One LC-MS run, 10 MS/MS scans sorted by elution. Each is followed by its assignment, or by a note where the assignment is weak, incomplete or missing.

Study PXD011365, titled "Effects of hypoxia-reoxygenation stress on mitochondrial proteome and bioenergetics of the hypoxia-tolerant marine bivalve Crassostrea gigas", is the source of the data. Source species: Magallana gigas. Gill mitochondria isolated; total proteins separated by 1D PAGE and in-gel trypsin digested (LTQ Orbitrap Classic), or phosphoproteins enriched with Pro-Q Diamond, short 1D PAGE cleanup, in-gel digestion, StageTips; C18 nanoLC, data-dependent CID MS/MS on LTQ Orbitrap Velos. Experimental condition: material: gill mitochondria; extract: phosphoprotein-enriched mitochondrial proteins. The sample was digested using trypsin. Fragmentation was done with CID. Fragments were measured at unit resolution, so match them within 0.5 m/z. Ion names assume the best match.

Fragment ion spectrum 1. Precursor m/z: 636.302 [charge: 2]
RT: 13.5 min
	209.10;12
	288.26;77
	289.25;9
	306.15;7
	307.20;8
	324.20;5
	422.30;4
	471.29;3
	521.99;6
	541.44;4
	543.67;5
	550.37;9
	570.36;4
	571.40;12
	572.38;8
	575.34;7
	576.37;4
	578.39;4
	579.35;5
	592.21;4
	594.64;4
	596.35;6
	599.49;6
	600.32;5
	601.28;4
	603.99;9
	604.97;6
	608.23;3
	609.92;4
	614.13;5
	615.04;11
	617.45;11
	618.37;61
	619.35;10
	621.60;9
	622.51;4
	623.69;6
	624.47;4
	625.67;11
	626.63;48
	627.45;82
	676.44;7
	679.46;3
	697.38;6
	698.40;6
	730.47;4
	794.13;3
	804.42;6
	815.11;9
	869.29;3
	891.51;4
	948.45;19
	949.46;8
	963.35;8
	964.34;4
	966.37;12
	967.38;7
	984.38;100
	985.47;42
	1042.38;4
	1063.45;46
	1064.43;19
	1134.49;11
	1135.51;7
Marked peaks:
* 288.26 = y2 +IR
* 575.34 = y5 +TAD
* 676.44 = y6 +T
* 804.42 = y7 +Q
* 891.51 = y8 +S
* 948.45 = y9 +G
* 1063.45 = y10 +N(deam)
* 1134.49 = y11 +A
* 209.10 = b2 +HA
* 324.20 = b3 +N(deam)
* 596.35 = b6 +GSQ
* 697.38 = b7 +T
* 869.29 = b9 +TA
* 984.38 = b10 +D
* 306.15 = b3-H2O
* 307.20 = b3-NH3
* 966.37 = b10-H2O
* 627.45 = prec-H2O^2+
* 949.46 = y9 13C
* 985.47 = b10 13C
* 1064.43 = y10 13C
* 1135.51 = y11 13C
Suggested sequence: HAN(deam)GSQTTADIR, 99%
Modified residues: deamidation on N3; Formula: C50H82N18O21; Intensity explained: 59%; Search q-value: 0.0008

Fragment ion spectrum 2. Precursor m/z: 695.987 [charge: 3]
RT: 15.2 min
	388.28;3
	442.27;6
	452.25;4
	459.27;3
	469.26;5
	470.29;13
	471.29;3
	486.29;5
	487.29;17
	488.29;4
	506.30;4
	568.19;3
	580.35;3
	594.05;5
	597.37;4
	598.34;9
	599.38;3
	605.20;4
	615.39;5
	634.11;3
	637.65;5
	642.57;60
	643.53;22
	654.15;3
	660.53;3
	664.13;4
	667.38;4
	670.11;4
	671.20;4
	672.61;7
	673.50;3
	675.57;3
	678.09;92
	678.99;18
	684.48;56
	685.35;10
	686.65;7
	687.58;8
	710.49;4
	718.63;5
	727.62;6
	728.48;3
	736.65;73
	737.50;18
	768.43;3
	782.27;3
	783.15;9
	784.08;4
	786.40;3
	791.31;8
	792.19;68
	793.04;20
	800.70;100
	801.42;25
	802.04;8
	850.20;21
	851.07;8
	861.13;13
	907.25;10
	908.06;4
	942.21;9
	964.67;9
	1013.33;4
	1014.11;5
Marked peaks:
* 506.30 = y5
* 642.57 = y12^2+
* 736.65 = y14^2+ +ST
* 800.70 = y15^2+ +Q
* 850.20 = y16^2+ +V
* 907.25 = y17^2+ +N(deam)
* 964.67 = y18^2+ +N
* 388.28 = b4
* 487.29 = b5 +V
* 615.39 = b6 +Q
* 470.29 = b5-NH3
* 598.34 = b6-NH3
* 791.31 = b15^2+ or y15-H2O^2+
* 471.29 = b5-NH3 13C
* 599.38 = b6-NH3 13C
Suggested sequence: ASNN(deam)VQSTPNSENHVGNSTK, 45%; ASN(deam)NVQSTPNSENHVGNSTK, 40%; ASNNVQ(deam)STPNSENHVGNSTK, 5%

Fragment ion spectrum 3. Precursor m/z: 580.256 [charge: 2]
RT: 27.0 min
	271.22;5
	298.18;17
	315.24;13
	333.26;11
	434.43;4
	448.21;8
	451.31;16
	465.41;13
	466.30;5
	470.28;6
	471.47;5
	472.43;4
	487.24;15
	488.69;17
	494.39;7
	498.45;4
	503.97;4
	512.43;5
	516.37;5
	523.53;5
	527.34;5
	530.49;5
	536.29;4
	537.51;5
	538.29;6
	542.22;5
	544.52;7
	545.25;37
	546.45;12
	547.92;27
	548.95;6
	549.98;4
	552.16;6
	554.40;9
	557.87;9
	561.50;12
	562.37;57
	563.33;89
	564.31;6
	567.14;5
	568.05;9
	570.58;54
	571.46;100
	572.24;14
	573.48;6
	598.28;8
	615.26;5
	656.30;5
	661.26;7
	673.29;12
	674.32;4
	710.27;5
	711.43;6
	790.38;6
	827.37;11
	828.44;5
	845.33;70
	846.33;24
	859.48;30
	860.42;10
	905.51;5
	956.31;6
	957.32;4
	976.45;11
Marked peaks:
* 333.26 = y3 +GEK
* 448.21 = y4 +N(deam)
* 545.25 = y5 +P
* 673.29 = y6 +Q
* 845.33 = y8 +GD
* 315.24 = b2 +WQ
* 487.24 = b4 +GD
* 615.26 = b5 +Q
* 827.37 = b7 +PN(deam)
* 527.34 = y5-H2O
* 656.30 = y6-NH3
* 298.18 = b2-NH3
* 470.28 = b4-NH3
* 598.28 = b5-NH3
* 571.46 = prec-H2O^2+
* 674.32 = y6 13C
* 846.33 = y8 13C
Suggested sequence: WQGDQPN(deam)GEK, 98%
Modified residues: deamidation on N7; Formula: C49H70N14O19; Intensity explained: 39%; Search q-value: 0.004; Protein: LIM domain and actin-binding protein 1 (CGI_10012729, K1QT91)

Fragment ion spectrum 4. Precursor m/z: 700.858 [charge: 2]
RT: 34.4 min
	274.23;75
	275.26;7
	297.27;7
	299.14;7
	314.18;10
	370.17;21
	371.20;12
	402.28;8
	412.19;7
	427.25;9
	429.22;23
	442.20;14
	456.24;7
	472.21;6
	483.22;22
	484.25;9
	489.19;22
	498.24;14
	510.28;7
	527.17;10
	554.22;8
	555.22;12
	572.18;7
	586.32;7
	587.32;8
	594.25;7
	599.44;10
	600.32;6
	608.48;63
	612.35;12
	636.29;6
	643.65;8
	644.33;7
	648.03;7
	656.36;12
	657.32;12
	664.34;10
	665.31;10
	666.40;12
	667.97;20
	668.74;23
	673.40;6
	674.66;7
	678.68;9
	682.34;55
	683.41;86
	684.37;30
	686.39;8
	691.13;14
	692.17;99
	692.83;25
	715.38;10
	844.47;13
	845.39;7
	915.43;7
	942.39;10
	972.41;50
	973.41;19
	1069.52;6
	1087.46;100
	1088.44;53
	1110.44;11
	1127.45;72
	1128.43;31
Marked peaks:
* 274.23 = y2 +VR
* 587.32 = y5 +VVD
* 715.38 = y6 +Q
* 844.47 = y7 +E
* 915.43 = y8 +A
* 972.41 = y9 +G
* 1087.46 = y10 +N(deam)
* 608.48 = y11^2+ +K
* 314.18 = b3 +NAK
* 429.22 = b4 +N(deam)
* 686.39 = b7 +GAE
* 1127.45 = b11
* 1069.52 = y10-H2O
* 599.44 = y11-H2O^2+
* 297.27 = b3-NH3
* 412.19 = b4-NH3
* 1110.44 = b11-NH3
* 692.17 = prec-H2O^2+
* 845.39 = y7 13C
* 973.41 = y9 13C
* 1088.44 = y10 13C
* 1128.43 = b11 13C
Suggested sequence: NAKN(deam)GAEQVVDVR, 99%
Modified residues: deamidation on N4; Formula: C57H97N19O22; Intensity explained: 53%; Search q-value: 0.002

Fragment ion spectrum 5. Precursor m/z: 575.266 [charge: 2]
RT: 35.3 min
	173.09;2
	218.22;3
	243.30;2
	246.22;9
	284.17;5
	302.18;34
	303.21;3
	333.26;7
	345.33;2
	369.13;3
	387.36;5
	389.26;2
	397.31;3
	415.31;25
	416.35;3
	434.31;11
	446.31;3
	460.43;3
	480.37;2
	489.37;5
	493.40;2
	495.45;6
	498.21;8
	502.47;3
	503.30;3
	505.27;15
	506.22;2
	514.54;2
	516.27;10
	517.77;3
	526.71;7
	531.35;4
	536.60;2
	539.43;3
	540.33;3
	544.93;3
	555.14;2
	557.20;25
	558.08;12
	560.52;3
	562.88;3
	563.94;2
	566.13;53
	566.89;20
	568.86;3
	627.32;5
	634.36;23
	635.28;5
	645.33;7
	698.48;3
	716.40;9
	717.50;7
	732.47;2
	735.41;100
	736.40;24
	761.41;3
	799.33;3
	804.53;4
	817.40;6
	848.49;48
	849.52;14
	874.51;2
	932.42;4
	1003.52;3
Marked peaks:
* 218.22 = y2 +AK
* 333.26 = y3 +D
* 434.31 = y4 +T
* 505.27 = y5 +A
* 634.36 = y6 +E
* 735.41 = y7 +T
* 848.49 = y8 +I
* 517.77 = y10^2+ +GQ(deam)
* 173.09 = b2 +DG
* 302.18 = b3 +Q(deam)
* 415.31 = b4 +I
* 516.27 = b5 +T
* 645.33 = b6 +E
* 716.40 = b7 +A
* 817.40 = b8 +T
* 932.42 = b9 +D
* 1003.52 = b10 +A
* 284.17 = b3-H2O
* 397.31 = b4-H2O
* 498.21 = b5-H2O
* 627.32 = b6-H2O
* 799.33 = b8-H2O
* 566.13 = prec-H2O^2+
* 506.22 = y5 13C
* 635.28 = y6 13C
* 736.40 = y7 13C
* 849.52 = y8 13C
Suggested sequence: DGQ(deam)ITEATDAK, 99%
Modified residues: deamidation on Q3; Formula: C46H76N12O22; Intensity explained: 71%; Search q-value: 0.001

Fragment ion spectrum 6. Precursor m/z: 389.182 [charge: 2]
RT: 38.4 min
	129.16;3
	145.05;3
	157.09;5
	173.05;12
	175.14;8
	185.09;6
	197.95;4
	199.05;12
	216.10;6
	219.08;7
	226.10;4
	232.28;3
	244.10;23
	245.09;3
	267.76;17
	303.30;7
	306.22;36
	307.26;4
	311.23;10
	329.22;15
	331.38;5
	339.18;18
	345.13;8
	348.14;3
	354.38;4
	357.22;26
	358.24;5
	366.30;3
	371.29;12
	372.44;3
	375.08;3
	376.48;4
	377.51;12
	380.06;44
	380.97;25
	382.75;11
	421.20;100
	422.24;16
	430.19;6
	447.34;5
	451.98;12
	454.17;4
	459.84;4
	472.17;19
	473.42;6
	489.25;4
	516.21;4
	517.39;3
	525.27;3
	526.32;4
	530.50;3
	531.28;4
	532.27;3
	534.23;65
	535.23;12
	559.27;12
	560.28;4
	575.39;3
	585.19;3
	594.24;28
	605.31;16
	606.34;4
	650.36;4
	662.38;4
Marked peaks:
* 175.14 = y1 +R
* 306.22 = y2 +M
* 421.20 = y3 +D
* 534.23 = y4 +I
* 267.76 = y4^2+
* 605.31 = y5 +A
* 662.38 = y6 +G
* 173.05 = b2 +N(deam)G
* 244.10 = b3 +A
* 357.22 = b4 +I
* 472.17 = b5 +D
* 157.09 = y1-H2O
* 226.10 = b3-H2O
* 339.18 = b4-H2O
* 454.17 = b5-H2O
* 585.19 = b6-H2O
* 145.05 = a2
* 216.10 = a3
* 329.22 = a4
* 380.06 = prec-H2O^2+
* 358.24 = b4 13C
* 422.24 = y3 13C
* 535.23 = y4 13C
* 606.34 = y5 13C
Suggested sequence: N(deam)GAIDMR, 99%
Modified residues: deamidation on N1; Formula: C30H52N10O12S; Intensity explained: 64%; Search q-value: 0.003

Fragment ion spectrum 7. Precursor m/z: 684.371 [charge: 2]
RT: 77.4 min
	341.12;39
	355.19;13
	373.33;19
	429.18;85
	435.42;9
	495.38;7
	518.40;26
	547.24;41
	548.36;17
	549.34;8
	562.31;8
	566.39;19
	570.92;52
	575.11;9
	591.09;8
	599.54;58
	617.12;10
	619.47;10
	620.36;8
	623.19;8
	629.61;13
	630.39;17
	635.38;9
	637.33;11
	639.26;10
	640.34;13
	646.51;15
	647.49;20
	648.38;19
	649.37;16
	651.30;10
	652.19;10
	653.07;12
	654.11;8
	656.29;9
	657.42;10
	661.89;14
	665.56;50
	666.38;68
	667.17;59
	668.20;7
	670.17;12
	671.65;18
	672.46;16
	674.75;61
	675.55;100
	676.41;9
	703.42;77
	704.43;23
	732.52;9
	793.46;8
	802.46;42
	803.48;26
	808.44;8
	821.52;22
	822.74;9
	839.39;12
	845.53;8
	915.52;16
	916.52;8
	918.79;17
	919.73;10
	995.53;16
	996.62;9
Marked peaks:
* 373.33 = y3 +PEK
* 547.24 = y4 +C(pam)
* 646.51 = y5 +V
* 703.42 = y6 +G
* 802.46 = y7 +V
* 915.52 = y8 +L
* 570.92 = y10^2+ +PQ
* 599.54 = y11^2+ +G
* 566.39 = b6
* 665.56 = b7 +V
* 821.52 = b9 +GV
* 995.53 = b10 +C(pam)
* 793.46 = a9
* 675.55 = prec-H2O^2+
* 916.52 = y8 13C
* 996.62 = b10 13C
Suggested sequence: GLGPQLVGVC(pam)PEK, 75%; anything else, 25%

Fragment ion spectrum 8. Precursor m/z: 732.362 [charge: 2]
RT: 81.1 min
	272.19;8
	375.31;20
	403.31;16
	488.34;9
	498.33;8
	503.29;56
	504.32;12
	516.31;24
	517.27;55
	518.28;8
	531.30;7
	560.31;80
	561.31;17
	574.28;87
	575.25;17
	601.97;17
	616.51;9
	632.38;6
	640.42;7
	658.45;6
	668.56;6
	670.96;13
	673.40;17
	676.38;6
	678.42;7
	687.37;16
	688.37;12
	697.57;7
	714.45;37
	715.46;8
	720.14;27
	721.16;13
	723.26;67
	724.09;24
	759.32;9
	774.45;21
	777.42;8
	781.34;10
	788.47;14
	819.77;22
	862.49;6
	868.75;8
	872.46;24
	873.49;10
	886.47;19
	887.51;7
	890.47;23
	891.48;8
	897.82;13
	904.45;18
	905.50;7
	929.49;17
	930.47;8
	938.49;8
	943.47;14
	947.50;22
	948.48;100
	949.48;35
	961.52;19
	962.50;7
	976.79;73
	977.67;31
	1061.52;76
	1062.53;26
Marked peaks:
* 517.27 = y4
* 574.28 = y5 +G
* 687.37 = y6 +I
* 788.47 = y7 +T
* 948.48 = y8 +C(cam)
* 1061.52 = y9 +I
* 531.30 = y9^2+
* 616.51 = y11^2+ +GI
* 403.31 = b4
* 516.31 = b5 +I
* 676.38 = b6 +C(cam)
* 777.42 = b7 +T
* 890.47 = b8 +I
* 947.50 = b9 +G
* 272.19 = b3-H2O
* 498.33 = b5-H2O
* 759.32 = b7-H2O
* 872.46 = b8-H2O
* 929.49 = b9-H2O
* 375.31 = a4
* 488.34 = a5
* 862.49 = a8
* 723.26 = prec-H2O^2+
* 518.28 = y4 13C
* 575.25 = y5 13C
* 873.49 = b8-H2O 13C
* 891.48 = b8 13C
* 949.48 = y8 13C
* 1062.53 = y9 13C
Suggested sequence: MTGIIC(cam)TIGPAC(pam)R, 70%; anything else, 30%

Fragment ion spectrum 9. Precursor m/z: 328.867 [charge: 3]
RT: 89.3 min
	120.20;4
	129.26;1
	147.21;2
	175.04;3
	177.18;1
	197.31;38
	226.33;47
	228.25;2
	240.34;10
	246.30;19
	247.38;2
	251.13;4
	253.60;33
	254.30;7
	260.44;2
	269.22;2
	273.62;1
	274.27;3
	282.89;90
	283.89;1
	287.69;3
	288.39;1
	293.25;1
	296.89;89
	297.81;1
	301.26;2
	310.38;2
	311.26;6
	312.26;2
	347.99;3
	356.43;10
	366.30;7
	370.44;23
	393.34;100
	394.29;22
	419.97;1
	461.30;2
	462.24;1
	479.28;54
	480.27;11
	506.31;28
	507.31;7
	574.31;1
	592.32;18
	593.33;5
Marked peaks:
* 147.21 = y1 +K
* 246.30 = y2 +V
* 393.34 = y3 +F
* 197.31 = y3^2+
* 506.31 = y4 +L
* 253.60 = y4^2+
* 310.38 = y5^2+ +L
* 366.30 = b3 +N(deam)HI
* 479.28 = b4 +L
* 240.34 = b4^2+
* 592.32 = b5 +L
* 296.89 = b5^2+
* 370.44 = b6^2+ +F
* 461.30 = b4-H2O
* 120.20 = Imm-F
* 394.29 = y3 13C
* 480.27 = b4 13C
* 507.31 = y4 13C
* 593.33 = b5 13C
Suggested sequence: N(deam)HILLFVK, 95%
Modified residues: deamidation on N1; Formula: C48H77N11O11; Intensity explained: 71%; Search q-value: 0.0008

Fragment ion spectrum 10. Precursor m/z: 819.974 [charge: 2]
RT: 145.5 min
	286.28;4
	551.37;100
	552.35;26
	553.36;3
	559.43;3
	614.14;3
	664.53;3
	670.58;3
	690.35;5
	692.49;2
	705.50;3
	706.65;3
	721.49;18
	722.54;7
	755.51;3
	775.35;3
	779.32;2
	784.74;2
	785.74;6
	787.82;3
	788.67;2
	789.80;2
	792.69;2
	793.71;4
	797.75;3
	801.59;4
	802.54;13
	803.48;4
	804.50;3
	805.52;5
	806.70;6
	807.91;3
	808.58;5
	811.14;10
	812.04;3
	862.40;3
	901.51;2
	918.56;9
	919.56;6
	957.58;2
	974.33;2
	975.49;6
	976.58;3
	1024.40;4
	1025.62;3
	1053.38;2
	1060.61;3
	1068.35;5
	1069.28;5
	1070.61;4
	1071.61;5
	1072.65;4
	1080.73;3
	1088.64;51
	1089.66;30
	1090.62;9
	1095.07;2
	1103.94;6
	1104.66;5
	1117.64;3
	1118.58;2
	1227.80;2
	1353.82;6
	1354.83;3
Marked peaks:
* 286.28 = y2 +PR(me)
* 551.37 = y5 +PPA
* 664.53 = y6 +I
* 721.49 = y7 +G
* 1080.73 = y10 +M(ox)LV
* 1227.80 = y11 +F
* 559.43 = b5
* 918.56 = b8 +M(ox)LV
* 975.49 = b9 +G
* 1088.64 = b10 +I
* 1353.82 = b13 +PPA
* 901.51 = b8-NH3
* 957.58 = b9-H2O
* 1070.61 = b10-H2O
* 1071.61 = b10-NH3
* 802.54 = b7-NH3 or y8-H2O
* 811.14 = prec-H2O^2+
* 552.35 = y5 13C
* 722.54 = y7 13C
* 919.56 = b8 13C
* 976.58 = b9 13C
* 1072.65 = b10-NH3 13C
* 1089.66 = b10 13C
* 1354.83 = b13 13C
Suggested sequence: LLGQFM(ox)LVGIPPAPR(me), 85%; anything else, 15%
Modified residues: oxidation on M6 and methylation on R15; Formula: C77H127N19O18S; Intensity explained: 70%; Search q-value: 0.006